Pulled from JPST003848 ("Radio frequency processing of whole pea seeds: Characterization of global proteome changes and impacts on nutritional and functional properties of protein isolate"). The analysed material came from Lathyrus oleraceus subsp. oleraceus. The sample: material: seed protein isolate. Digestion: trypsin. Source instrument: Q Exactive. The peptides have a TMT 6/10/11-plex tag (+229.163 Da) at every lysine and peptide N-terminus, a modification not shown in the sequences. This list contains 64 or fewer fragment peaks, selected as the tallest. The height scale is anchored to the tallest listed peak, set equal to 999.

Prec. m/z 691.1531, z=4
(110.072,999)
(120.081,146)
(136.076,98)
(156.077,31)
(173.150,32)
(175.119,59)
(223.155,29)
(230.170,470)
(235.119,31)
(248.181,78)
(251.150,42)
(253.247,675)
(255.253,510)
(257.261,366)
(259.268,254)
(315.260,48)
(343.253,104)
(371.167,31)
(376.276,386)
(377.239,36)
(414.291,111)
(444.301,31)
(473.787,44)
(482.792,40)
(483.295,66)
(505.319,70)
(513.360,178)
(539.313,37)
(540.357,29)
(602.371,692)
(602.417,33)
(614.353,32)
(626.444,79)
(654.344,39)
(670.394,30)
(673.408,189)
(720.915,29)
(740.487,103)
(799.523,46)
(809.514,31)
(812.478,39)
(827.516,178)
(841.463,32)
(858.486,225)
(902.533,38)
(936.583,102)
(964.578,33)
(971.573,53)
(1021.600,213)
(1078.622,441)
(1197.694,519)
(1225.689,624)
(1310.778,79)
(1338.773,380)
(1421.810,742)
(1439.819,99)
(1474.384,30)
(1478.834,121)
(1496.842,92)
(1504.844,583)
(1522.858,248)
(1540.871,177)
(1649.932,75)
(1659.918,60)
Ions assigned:
immonium H 110.07
immonium F 120.08
HL-CO internal 223.16
whole tag 230.17
HL internal 251.15
a1 315.26
b1 343.25
y1 376.28
b2 414.29
b8-H2O^2 473.79
b8^2 482.79
y2 505.32
b3 513.36
y3 602.37
b4 626.44
y4 673.41
b6 740.49
a7 799.52
b7-H2O 809.51
b7 827.52
y6-NH3 841.46
y6 858.49
a8 936.58
b8 964.58
y7 971.57
b9 1021.60
b10 1078.62
a11 1197.69
b11 1225.69
a12 1310.78
b12 1338.77
b13-H2O 1421.81
b13 1439.82
b14-H2O 1522.86
b14 1540.87
b15-H2O 1659.92
Candidate: IAVLGGSHGGFLTTHLIGQAPEK, probability 0.99
Formula: C120[13C]8H207N31[15N]2O34
Theoretical neutral mass: 2760.5692 Da
Matched intensity: 70%
Bonds covered: 19 of 22
Observed mass: 2760.583 Da